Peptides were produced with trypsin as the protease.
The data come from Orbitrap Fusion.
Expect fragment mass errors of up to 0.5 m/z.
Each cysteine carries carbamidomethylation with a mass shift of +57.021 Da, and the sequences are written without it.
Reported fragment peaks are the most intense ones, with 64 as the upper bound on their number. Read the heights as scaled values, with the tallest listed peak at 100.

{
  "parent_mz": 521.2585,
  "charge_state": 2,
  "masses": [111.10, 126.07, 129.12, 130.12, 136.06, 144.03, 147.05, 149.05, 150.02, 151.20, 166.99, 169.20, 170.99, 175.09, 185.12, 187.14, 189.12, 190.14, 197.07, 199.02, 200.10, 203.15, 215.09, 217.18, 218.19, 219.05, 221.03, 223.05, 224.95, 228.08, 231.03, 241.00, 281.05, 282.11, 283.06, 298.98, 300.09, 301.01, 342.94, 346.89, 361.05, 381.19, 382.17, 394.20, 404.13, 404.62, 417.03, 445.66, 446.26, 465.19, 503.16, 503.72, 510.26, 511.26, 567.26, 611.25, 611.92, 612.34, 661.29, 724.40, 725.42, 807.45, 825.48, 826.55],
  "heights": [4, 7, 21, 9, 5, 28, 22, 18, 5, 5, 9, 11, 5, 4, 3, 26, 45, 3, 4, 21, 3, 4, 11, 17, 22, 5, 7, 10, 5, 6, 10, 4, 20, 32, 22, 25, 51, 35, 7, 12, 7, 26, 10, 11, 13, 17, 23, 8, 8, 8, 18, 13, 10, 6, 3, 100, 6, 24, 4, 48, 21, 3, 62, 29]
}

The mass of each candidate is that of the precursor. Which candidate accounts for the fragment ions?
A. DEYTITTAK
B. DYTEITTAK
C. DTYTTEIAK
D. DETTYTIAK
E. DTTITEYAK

Final answer: E, DTTITEYAK.

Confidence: 99%
Ions assigned:
y(1) +K 147.05
y(2) +A 218.19
y(3) +Y 381.19
y(4) +E 510.26
y(5) +T 611.25
y(6) +I 724.40
y(7) +T 825.48
b(2) +DT 217.18
b(6) 661.29
y(1)-H2O 129.12
y(7)-H2O 807.45
b(2)-H2O 199.02
b(3)-H2O 300.09
a(2) 189.12
immonium Y 136.06
y(6) isotope 725.42
y(7) isotope 826.55